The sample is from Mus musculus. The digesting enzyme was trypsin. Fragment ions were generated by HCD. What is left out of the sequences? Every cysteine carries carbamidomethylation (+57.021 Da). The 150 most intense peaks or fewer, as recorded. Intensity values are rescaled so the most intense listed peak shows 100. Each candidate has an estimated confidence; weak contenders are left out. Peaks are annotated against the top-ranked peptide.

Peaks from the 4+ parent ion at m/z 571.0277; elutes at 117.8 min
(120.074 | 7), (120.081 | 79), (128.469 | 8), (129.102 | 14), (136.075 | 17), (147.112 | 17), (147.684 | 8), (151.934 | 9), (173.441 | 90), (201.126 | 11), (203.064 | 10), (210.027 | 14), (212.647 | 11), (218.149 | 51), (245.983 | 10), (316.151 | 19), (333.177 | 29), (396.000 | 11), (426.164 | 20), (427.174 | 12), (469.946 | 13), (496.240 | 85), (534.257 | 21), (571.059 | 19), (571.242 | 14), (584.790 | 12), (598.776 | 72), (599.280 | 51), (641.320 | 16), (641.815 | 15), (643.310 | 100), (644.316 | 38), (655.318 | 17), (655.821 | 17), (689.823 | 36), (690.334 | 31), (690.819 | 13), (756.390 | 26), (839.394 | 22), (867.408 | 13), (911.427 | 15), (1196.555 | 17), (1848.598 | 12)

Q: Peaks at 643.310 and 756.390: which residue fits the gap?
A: The gap is 113.080, which matches leucine or isoleucine (L/I), residue mass 113.084.

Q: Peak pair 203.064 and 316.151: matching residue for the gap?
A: Peak-to-peak difference 113.087; matches leucine or isoleucine (L/I), residue mass 113.084.

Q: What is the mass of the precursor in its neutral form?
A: Mass (neutral) 2280.082 Da, computed as (m/z − 1.00728) × 4.

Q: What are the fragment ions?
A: immonium F (120.081), y1-H2O (129.102), immonium Y (136.075), y1 (147.112), y2-NH3 (201.126), b2 (203.064), y2 (218.149), b3 (316.151), y3 (333.177), internal FYD (426.164), b4-H2O (427.174), y4 (496.240), b9(2+) (534.257), b10(2+) (598.776), b10(2+)+i (599.280), y5 (643.310), y5+i (644.316), b11(2+) (655.318), b11(2+)+i (655.821), b12-H2O(2+) (689.823), b12-NH3(2+) (690.334), y6 (756.390), b7 (839.394), y7-H2O (867.408), b10 (1196.555)

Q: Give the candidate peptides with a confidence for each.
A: {"DSIEKEHVEEISELFYDAK": "99%"}

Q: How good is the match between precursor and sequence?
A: Referenced to the computed m/z of 571.0272, the error is +0.8 ppm.

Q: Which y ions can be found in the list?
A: y1, y2, y3, y4, y5 and y6.

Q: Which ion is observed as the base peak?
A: m/z 643.310 = y5; the last 5 residues (FYDAK), charge 1+.